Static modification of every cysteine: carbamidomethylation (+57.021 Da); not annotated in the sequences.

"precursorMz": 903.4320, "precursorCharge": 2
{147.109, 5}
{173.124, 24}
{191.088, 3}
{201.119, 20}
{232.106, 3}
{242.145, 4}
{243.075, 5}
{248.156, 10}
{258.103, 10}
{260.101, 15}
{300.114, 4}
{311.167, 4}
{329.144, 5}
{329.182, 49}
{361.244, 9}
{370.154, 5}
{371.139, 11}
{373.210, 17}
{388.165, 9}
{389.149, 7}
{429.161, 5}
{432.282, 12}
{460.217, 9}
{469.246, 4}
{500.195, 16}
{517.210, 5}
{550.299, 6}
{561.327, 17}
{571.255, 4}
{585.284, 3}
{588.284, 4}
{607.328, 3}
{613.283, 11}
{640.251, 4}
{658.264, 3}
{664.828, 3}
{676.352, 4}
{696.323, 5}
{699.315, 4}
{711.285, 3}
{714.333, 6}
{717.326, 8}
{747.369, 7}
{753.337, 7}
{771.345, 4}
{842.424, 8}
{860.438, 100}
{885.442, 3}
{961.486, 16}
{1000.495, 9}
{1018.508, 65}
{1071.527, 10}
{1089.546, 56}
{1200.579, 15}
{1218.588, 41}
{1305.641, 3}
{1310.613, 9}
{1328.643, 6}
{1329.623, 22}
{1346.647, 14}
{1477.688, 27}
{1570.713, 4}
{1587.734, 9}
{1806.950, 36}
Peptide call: SLQMQEAGTPSDEALTK
Conf.: very strong, 99%
Alternatives: none found
Mods: none | Molecular formula: C74H124N20O30S | Matched intensity: 68% | Cleavages seen: 11 of 16 | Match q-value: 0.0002 | Protein: Ectoine hydroxylase (SRIMR7_31765, A0ABY3Z8V4) | Location: 209-225 | Taxon: Streptomyces rimosus | Measured neutral mass: 1804.849 Da | Order not shown by the fragments: S1-Q3, P10-S11, L15-K17
Marked peaks:
361.24 → y3
432.28 → y4
561.33 → y5
676.35 → y6
860.44 → y8
961.49 → y9
1018.51 → y10
1089.55 → y11
1218.59 → y12
1346.65 → y13
1477.69 → y14
329.18 → b3
588.28 → b5
717.33 → b6
842.42 → y8-H2O
1000.50 → y10-H2O
1071.53 → y11-H2O
1200.58 → y12-H2O
1328.64 → y13-H2O
1329.62 → y13-NH3
664.83 → y13-H2O 2+
1587.73 → y15-H2O
571.26 → b5-NH3
699.32 → b6-H2O
329.14 → QEA internal
371.14 → MQE-H2O internal
388.17 → QMQ internal
389.15 → MQE internal
429.16 → PSDE internal
517.21 → QMQE internal
613.28 → PSDEAL internal

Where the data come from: The sample originates from Streptomyces rimosus subsp. rimosus. Conditions of this sample: material: cells. Enzymatic digestion was performed using trypsin. Spectra from Q Exactive HF. Where isotope peaks gave a fragment's charge, it was converted to its singly charged m/z.